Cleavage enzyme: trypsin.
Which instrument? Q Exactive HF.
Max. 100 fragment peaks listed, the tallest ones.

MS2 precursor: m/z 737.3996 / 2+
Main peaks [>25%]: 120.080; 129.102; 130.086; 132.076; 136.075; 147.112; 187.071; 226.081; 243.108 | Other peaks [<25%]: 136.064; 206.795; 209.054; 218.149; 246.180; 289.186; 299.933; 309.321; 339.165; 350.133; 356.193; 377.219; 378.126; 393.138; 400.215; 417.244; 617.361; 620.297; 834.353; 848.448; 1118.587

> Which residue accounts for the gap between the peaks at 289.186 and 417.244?
Taking the difference yields 128.058, in agreement with glutamine (Q), residue mass 128.059.

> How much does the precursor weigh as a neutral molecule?
The calculation (m/z − 1.00728) × 2 returns 1472.785 Da.

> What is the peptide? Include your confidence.
NQIGTLTESIQAAK
Chance of being right: 99%
Other candidates: none in contention

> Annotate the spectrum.
129.10 is y1-H2O; 130.09 is y1-NH3; 147.11 is y1; 218.15 is y2; 226.08 is b2-NH3; 243.11 is b2; 289.19 is y3; 339.17 is b3-NH3; 356.19 is b3; 400.22 is y4-NH3; 417.24 is y4; 617.36 is y6